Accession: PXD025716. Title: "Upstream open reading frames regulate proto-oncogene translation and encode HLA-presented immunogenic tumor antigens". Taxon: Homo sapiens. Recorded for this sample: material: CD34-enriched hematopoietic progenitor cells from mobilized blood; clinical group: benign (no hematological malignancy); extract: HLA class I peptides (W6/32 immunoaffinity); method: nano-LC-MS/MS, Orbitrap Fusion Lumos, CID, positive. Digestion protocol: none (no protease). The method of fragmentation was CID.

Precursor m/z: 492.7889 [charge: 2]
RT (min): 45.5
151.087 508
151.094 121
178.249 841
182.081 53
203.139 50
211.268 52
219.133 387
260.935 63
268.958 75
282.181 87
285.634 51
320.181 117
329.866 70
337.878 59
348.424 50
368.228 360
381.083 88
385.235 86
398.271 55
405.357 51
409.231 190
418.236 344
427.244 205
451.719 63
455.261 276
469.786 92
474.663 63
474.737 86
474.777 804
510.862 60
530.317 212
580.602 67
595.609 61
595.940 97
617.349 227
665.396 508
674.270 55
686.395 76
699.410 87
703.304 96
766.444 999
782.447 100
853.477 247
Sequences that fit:
- KPAASPLTSL | 99%
Modified residues: none | Elemental formula: C44H77N11O14 | Calculated mass: 983.5651 Da | Explained intensity: 47% | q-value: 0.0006 | Protein: La-related protein 4B (LARP4B, Q92615) | Measured neutral mass: 983.563 Da | Residues the ladder does not order: K1-A4, P6-L7
Fragment assignments: y(2)+ +SL = 219.133, y(3)+ +T = 320.181, y(5)+ +PL = 530.317, y(6)+ +S = 617.349, b(4)+ = 368.228, b(5)+ +S = 455.261, b(7)+ +PL = 665.396, b(8)+ +T = 766.444, b(9)+ +S = 853.477, b(9)++ = 427.244, b(9)-H2O++ = 418.236